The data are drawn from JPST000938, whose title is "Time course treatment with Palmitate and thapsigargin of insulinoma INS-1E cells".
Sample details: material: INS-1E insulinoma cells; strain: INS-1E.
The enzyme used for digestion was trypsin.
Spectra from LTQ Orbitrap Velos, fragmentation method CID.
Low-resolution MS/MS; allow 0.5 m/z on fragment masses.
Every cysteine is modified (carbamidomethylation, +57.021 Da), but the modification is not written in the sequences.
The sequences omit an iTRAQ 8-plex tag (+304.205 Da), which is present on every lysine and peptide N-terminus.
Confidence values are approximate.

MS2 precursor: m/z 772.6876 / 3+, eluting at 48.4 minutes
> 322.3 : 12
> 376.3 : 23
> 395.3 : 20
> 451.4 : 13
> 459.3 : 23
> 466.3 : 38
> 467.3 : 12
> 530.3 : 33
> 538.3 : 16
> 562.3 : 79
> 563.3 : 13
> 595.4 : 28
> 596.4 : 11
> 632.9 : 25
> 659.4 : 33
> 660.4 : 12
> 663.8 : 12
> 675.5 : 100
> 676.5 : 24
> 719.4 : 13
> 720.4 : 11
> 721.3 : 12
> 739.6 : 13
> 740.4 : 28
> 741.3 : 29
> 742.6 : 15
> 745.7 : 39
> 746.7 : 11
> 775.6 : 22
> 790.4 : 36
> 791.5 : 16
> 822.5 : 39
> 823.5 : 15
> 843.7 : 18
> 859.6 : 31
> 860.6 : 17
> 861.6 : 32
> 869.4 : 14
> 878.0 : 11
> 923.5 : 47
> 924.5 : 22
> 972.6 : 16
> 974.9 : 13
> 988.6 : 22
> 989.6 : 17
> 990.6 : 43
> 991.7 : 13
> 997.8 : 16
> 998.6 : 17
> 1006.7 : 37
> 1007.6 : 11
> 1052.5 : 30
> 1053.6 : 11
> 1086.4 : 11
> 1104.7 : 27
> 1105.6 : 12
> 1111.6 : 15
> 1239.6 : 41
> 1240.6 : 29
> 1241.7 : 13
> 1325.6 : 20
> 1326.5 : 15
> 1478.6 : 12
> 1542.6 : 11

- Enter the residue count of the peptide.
  It contains 17 residues.

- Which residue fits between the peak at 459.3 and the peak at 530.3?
  The gap equals 71.0 and corresponds to alanine (A), which has a residue mass of 71.0.

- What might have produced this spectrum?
    AADLVSENCETYEAHM(ox)R (confidence 0.99)

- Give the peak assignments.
  y(2) (322.3) | b(1) (376.3) | y(3) (459.3) | y(4) (530.3) | b(3) (562.3) | b(3) 13C (563.3) | b(9)^2 (632.9) | y(5) (659.4) | y(5) 13C (660.4) | y(10)^2 (663.8) | b(4) (675.5) | b(4) 13C (676.5) | y(11)-H2O^2 (719.4) | y(6) (822.5) | y(6) 13C (823.5) | b(6)-H2O (843.7) | b(6) (861.6) | y(14)^2 (878.0) | y(7) (923.5) | y(7) 13C (924.5) | b(7)-H2O (972.6) | b(7) (990.6) | b(7) 13C (991.7) | y(8) (1052.5) | y(8) 13C (1053.6) | b(8) (1104.7) | b(8) 13C (1105.6) | y(12) (1542.6)

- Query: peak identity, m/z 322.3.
  What appears at m/z 322.3 is y(2), namely the last 2 residues (MR), charge 1+.

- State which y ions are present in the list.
  y2, y3, y4, y5, y6, y7, y8, y10, y12 and y14.

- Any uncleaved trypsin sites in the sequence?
  None present.